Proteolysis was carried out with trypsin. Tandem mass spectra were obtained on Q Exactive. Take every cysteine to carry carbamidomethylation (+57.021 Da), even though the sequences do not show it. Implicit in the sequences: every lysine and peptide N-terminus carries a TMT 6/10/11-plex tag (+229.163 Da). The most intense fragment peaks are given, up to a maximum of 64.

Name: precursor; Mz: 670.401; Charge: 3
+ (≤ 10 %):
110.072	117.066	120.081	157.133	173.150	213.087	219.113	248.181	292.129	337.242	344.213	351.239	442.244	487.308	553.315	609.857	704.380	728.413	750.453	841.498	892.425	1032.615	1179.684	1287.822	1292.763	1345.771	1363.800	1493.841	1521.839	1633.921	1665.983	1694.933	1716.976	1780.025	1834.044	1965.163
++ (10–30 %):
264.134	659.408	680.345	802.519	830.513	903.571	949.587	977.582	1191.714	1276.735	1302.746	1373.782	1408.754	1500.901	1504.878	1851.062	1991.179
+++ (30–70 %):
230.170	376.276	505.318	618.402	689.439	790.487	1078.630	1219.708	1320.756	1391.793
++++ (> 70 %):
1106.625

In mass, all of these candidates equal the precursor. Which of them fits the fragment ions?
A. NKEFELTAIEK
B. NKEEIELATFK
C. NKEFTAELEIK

A. Matches (b and y ions) = 19 for A, 7 for B and 12 for C.

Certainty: 99%
Annotated peaks: 120.081: Imm-F | 230.170: cleaved tag | 344.213: b1 | 351.239: b2 2+ | 376.276: y1 | 487.308: y2-H2O | 505.318: y2 | 618.402: y3 | 689.439: y4 | 790.487: y5 | 802.519: a3 | 830.513: b3 | 903.571: y6 | 949.587: a4 | 977.582: b4 | 1032.615: y7 | 1078.630: a5 | 1106.625: b5 | 1179.684: y8 | 1191.714: a6 | 1219.708: b6 | 1292.763: a7 | 1302.746: b7-H2O | 1320.756: b7 | 1363.800: a8 | 1373.782: b8-H2O | 1391.793: b8 | 1504.878: b9 | 1633.921: b10 | 1665.983: y10